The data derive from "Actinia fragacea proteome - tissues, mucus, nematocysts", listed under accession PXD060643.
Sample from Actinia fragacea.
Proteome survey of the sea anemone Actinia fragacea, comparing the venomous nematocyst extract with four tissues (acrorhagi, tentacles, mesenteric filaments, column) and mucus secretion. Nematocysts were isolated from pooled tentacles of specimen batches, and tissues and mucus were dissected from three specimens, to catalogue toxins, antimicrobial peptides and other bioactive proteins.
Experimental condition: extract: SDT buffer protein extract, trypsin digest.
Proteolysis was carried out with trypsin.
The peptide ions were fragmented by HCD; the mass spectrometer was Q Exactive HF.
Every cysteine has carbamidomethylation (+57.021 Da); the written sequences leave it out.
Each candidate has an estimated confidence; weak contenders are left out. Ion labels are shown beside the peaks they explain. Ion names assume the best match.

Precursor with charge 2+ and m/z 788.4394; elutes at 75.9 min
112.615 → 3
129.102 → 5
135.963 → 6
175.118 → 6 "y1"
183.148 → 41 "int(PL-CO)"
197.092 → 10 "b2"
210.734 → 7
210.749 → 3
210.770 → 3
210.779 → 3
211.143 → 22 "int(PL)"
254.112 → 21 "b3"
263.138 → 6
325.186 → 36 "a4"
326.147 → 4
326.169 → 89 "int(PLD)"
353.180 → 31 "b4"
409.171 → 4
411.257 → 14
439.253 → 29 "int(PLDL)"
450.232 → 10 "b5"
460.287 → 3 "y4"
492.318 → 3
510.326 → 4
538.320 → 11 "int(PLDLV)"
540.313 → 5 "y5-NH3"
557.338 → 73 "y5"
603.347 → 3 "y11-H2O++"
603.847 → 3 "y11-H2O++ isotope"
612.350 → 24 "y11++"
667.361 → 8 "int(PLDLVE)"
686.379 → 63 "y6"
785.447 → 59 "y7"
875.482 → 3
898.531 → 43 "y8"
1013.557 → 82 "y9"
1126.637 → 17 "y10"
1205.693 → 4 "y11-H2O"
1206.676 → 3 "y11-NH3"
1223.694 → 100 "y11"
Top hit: VN[-17.0265]GVPLDLVEPATLR
Chance of being right: 75%
Close rivals: none